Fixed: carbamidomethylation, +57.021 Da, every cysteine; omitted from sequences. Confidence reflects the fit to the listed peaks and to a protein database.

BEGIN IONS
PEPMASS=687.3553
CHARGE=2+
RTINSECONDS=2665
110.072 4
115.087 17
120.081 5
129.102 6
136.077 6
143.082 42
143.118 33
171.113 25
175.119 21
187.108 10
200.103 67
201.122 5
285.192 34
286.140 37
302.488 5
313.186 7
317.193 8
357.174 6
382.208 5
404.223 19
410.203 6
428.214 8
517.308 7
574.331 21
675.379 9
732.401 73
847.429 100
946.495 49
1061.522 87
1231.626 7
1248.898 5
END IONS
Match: AAGLDVDGTGISAAR
Assignment confidence: 0.99
Mods: none
Molecular formula: C56H96N18O22
Monoisotopic mass: 1372.6947 Da
Matched intensity: 94%
Cleavages seen: 12 of 14
Precursor neutral mass: 1372.696 Da
Residues whose order the peaks leave open: none
Ion assignments:
175.119	y1
317.193	y3
404.223	y4
517.308	y5
574.331	y6
675.379	y7
732.401	y8
847.429	y9
946.495	y10
1061.522	y11
1231.626	y13
143.082	b2
200.103	b3
313.186	b4
428.214	b5
410.203	b5-H2O
115.087	a2
285.192	a4
143.118	int GL-CO
171.113	int GL
201.122	int IS
286.140	int GLD
357.174	int AGLD

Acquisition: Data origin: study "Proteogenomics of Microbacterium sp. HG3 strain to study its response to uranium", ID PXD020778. The material is from Microbacterium sp. Experimental condition: strain: HG3. The digest was prepared with trypsin. Recorded on Q Exactive HF.